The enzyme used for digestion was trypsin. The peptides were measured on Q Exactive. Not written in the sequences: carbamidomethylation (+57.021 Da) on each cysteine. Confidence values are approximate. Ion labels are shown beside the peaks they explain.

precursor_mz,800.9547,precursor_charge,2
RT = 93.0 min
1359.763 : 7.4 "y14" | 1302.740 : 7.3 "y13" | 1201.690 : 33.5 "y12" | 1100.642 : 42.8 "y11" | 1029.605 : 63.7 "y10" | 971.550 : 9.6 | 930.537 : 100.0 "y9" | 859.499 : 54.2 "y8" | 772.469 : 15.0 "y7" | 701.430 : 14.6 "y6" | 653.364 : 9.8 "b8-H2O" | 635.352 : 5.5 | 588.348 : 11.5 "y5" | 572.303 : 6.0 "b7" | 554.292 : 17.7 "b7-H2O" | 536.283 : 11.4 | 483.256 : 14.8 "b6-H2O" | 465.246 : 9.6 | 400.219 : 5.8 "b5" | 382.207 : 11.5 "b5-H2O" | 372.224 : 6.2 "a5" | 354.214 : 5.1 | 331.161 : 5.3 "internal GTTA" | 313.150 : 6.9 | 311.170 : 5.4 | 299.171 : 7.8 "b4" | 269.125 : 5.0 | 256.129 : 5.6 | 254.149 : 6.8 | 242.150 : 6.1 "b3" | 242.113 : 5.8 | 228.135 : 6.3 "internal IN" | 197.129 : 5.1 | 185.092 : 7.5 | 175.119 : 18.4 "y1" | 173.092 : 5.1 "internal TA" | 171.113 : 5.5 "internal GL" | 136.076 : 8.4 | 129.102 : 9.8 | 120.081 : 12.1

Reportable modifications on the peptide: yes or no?
No.

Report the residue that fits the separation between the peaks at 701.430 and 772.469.
Here the gap is 71.039, a match for alanine (A) with its residue mass of 71.037.

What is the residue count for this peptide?
Residue count: 17.

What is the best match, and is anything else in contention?
1. AGLGTTAVASAINSLVR: confident

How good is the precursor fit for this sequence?
The error is +0.3 ppm, given a calculated m/z of 800.9545.

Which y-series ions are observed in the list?
y1, y5, y6, y7, y8, y9, y10, y11, y12, y13 and y14.

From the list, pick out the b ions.
b3, b4, b5 and b7.

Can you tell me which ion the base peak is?
What appears at m/z 930.537 is y9, namely the last 9 residues (ASAINSLVR), charge 1+.